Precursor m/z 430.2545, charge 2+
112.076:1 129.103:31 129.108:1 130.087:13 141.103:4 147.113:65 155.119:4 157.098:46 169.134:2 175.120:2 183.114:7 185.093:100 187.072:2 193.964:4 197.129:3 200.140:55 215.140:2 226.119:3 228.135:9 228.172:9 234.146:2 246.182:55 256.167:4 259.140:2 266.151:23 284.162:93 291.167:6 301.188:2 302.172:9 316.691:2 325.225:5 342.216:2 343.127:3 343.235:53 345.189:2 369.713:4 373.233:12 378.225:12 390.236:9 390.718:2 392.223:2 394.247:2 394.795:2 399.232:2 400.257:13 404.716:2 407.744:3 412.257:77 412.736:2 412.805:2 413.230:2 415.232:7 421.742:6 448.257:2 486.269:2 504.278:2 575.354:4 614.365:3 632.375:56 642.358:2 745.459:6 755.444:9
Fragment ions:
ion	m/z
y1	147.113
y2	246.182
y4	390.236
y5	504.278
y6	632.375
y6^2+	316.691
y7	745.459
y7^2+	373.233
b2	228.135
y1-H2O	129.103
y1-NH3	130.087
y2-H2O	228.172
y5-H2O	486.269
y6-H2O	614.365
a2	200.140
parent-NH3^2+	421.742
Top hit: NLKNGSVK (0.99)
Mods: none
Chemical formula: C36H66N12O12
Theoretical neutral mass: 858.4923 Da
Precursor error: +2.5 ppm
Intensity explained: 38%
From protein: Ataxin-1 (ATXN1, P54253)
Residues: 689-696
Measured neutral mass: 858.494 Da

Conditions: The sample was taken from Homo sapiens. The sample: material: blood plasma; clinical group: obesity; extract: undepleted plasma digest. The peptides come from proteins digested with trypsin. Fragmentation method: HCD.